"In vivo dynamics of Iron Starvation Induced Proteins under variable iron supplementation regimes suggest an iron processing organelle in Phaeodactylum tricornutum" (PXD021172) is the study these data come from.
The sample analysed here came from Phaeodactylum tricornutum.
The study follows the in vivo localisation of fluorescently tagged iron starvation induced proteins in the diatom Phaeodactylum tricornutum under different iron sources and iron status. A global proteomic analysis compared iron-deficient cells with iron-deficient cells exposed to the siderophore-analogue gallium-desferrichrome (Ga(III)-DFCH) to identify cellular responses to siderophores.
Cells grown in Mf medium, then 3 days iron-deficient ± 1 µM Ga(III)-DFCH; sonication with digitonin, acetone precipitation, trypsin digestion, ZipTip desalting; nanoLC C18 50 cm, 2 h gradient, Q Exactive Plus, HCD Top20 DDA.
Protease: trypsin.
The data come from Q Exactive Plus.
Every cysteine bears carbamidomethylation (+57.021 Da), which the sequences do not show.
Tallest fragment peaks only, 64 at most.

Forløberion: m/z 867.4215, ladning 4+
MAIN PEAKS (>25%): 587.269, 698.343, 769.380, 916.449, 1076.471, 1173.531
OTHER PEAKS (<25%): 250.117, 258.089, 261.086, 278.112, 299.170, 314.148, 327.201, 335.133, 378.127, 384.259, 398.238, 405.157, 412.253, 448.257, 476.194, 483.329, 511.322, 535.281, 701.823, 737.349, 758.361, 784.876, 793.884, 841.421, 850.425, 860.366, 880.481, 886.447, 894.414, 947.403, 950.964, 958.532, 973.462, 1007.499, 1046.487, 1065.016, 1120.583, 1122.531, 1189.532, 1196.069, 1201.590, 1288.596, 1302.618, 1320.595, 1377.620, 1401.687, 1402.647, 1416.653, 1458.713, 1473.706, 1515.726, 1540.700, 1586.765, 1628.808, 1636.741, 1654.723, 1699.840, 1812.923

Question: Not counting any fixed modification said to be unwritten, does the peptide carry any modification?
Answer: None to report.

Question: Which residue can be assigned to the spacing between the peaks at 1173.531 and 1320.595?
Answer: It works out to 147.064, which fits phenylalanine (F) (residue mass 147.068).

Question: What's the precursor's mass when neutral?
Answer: A neutral mass of 3465.657 Da follows from (m/z − 1.00728) × 4.

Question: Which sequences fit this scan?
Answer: AIGGLVTDGSVRDTDEIINYGFPCFAYSTTAR, probability 0.99

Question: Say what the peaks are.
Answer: 535.281 (y5+), 698.343 (y6+), 769.380 (y7+), 916.449 (y8+), 1076.471 (y9+), 1173.531 (y10+), 587.269 (y10++), 1320.595 (y11+), 1377.620 (y12+), 1654.723 (y14+), 299.170 (b4+), 412.253 (b5+), 511.322 (b6+), 1586.765 (b16+), 793.884 (b16++), 1699.840 (b17+), 850.425 (b17++), 1812.923 (b18+), 784.876 (b16-H2O++), 841.421 (b17-H2O++), 1065.016 (b21-H2O++), 384.259 (a5+), 483.329 (a6+), 250.117 (internal NY-CO), 258.089 (internal PC), 278.112 (internal NY), 327.201 (internal GGLV), 335.133 (internal NYG), 405.157 (internal FPC), 476.194 (internal PCFA)

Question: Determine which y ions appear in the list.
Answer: y5, y6, y7, y8, y9, y10, y11, y12 and y14.

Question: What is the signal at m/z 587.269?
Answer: The signal at m/z 587.269 corresponds to y10++, namely the last 10 residues (PCFAYSTTAR), charge 2+.